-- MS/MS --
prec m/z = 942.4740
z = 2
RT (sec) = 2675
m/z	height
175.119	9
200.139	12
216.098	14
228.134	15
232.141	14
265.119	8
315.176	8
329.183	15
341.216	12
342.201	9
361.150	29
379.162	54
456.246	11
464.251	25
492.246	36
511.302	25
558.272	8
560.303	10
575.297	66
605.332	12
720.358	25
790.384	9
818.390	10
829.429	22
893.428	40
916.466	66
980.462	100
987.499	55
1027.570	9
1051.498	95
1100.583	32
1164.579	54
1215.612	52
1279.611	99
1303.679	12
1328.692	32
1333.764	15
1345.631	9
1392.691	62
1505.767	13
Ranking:
- YTNLLDLASGNFPVM[Oxidation]GR (probable, 95%)
Precursor error: +4.6 ppm
Share of listed intensity explained: 94%
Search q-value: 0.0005
Precursor neutral mass: 1882.933 Da
Matched peaks: y1 175.119 | NL-CO internal 200.139 | TN internal 216.098 | NL internal 228.134 | y2 232.141 | b2 265.119 | y3-CH4SO 315.176 | TNL internal 329.183 | NLL internal 341.216 | LLD internal 342.201 | b3-H2O 361.150 | b3 379.162 | NLLD internal 456.246 | a4 464.251 | b4 492.246 | y5-CH4SO 511.302 | y5-NH3 558.272 | y5 575.297 | b5 605.332 | b6 720.358 | y8-CH4SO 829.429 | y8 893.428 | y9-CH4SO 916.466 | y9 980.462 | y10-CH4SO 987.499 | y10 1051.498 | y11-CH4SO 1100.583 | y11 1164.579 | y12-CH4SO 1215.612 | y12 1279.611 | y13-CH4SO 1328.692 | y13 1392.691 | b14 1505.767

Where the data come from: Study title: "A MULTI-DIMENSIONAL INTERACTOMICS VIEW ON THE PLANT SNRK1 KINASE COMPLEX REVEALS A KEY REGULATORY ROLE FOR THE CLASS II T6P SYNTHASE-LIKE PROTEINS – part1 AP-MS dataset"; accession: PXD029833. Organism(s): Arabidopsis thaliana. The proteins underwent trypsin digestion.